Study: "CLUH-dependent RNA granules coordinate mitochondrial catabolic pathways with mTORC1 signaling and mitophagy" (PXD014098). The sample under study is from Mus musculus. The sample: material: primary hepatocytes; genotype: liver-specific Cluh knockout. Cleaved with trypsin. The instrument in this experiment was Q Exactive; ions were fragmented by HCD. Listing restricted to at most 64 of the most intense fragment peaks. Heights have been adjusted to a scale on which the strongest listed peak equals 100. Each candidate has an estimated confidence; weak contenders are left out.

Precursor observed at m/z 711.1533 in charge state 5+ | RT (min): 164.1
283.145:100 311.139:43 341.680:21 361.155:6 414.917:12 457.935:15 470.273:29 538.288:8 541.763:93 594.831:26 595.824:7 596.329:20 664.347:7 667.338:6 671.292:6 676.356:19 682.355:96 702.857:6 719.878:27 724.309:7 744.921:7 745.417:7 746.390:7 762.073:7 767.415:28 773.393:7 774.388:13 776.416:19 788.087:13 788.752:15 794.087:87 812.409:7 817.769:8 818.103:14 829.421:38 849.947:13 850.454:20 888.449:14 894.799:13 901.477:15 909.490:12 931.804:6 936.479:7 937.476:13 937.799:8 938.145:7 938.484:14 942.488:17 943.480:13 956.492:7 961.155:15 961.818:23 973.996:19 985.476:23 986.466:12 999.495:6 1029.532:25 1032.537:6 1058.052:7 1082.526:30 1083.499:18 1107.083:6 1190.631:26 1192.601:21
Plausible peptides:
#1 YFAGTMAEETAPAVLERHQGSLYSLFPDHSVK: 90%
Elemental formula: C160H239N41O49S
Source protein: Regucalcin (Rgn, Q64374)
Position in protein: 113-144
Protein's organism: Mus musculus
Order not shown by the fragments: Y1-F2, A3-M6, E8-T10, P12-L15, E16-L22, S24-L25, P27-D28, H29-K32
Peaks accounted for: 470.273 is y4 | 682.355 is y6 | 341.680 is y6²⁺ | 829.421 is y7 | 1029.532 is y9 | 1192.601 is y10 | 667.338 is y17³⁺ | 1190.631 is y21²⁺ | 794.087 is y21³⁺ | 817.769 is y22³⁺ | 937.476 is y25³⁺ | 961.155 is y26³⁺ | 311.139 is b2 | 671.292 is b6 | 664.347 is y6-H2O | 724.309 is b7-H2O | 283.145 is a2 | 361.155 is internal AGTM | 818.103 is y22³⁺ iso1